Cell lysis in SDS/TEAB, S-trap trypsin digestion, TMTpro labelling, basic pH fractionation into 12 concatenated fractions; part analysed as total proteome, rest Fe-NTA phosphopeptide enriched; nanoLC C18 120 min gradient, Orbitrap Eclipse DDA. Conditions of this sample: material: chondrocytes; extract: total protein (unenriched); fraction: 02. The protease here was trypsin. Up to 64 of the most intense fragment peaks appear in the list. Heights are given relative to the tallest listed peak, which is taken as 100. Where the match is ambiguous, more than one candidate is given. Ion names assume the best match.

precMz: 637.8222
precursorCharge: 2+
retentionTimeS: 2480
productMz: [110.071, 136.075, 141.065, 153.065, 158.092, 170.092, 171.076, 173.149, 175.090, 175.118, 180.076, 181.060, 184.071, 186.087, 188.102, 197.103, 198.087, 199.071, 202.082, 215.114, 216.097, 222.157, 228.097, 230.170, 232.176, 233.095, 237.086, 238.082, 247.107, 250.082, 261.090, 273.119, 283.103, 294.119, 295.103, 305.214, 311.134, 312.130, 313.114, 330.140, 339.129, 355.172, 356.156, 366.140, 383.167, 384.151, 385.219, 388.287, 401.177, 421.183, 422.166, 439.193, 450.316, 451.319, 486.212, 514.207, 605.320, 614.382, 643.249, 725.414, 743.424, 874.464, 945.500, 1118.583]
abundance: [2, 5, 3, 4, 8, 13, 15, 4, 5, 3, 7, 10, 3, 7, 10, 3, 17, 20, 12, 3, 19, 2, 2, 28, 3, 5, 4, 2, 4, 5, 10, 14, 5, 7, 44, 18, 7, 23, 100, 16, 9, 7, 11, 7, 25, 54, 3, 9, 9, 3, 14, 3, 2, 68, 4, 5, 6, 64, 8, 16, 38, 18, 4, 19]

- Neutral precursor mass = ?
  Evaluating 2 × (m/z − 1.00728) gives 1273.630 Da.

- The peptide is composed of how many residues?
  Its length is 8 residues.

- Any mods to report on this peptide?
  Yes. Mods: a TMTpro tag on K8.

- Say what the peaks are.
  136.075  Y immonium
158.092  NA-28 internal
184.071  SN-18 internal
186.087  NA internal
188.102  a(2)
198.087  b(2)-18
199.071  b(2)-17
202.082  SN internal
216.097  b(2)
233.095  ME-28 internal
261.090  ME internal
273.119  SNA internal
305.214  intact tag
312.130  b(3)-18
313.114  b(3)-17
330.140  b(3)
383.167  b(4)-18
384.151  b(4)-17
401.177  b(4)
451.319  y(1)
514.207  b(5)-18
614.382  y(2)
643.249  b(6)-18
725.414  y(3)-18
743.424  y(3)
874.464  y(4)
945.500  y(5)

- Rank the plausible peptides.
  - QSNAMEYK(+304.21), probability 0.99

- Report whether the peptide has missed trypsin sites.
  Zero missed sites.

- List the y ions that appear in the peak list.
  y1, y2, y3, y4 and y5.

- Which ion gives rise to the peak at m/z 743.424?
  For m/z 743.424, the assignment is y(3): the last 3 residues (EYK), charge 1+.